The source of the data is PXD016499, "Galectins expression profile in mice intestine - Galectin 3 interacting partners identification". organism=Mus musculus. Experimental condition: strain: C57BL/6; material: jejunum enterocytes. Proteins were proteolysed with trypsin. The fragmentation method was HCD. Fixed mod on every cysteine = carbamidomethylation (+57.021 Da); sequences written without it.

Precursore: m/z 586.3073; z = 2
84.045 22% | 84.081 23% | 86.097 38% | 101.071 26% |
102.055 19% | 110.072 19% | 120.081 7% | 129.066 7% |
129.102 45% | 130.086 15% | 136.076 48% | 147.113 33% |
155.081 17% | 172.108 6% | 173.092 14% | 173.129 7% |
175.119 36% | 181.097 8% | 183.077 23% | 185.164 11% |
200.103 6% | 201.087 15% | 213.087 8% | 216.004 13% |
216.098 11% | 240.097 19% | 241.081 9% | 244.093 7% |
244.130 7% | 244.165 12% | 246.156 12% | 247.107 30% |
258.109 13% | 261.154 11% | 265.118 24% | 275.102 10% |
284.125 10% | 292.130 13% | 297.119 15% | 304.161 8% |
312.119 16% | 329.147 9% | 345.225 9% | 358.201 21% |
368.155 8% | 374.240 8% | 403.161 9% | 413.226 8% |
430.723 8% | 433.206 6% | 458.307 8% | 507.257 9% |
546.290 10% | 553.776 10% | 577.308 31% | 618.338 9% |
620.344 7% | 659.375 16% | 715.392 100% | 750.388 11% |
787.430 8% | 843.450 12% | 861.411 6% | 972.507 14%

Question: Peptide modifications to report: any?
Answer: No, there is none to report.

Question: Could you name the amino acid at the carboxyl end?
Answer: R, that is, arginine.

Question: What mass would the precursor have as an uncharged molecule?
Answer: First m/z − 1.00728, then × 2: 1170.600 Da.

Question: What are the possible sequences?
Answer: QANAQLLEER
Estimated confidence: 0.99
Also possible: none found

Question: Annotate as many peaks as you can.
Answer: immonium E-H2O (84.045), immonium L/I (86.097), a1 (101.071), immonium E (102.055), a2 (172.108), y1 (175.119), b2-NH3 (183.077), b2 (200.103), b3-NH3 (297.119), y2 (304.161), b4-NH3 (368.155), y3 (433.206), y4 (546.290), p-H2O 2+ (577.308), y5 (659.375), y6 (787.430), y8 (972.507)
Likely co-fragmented peptide: EAEQPCLVAR (2+, m/z 586.79): b2 (201.087), y2 (246.156), y3 (345.225), y4 (458.307), y5 (618.338), y6 (715.392), y7 (843.450)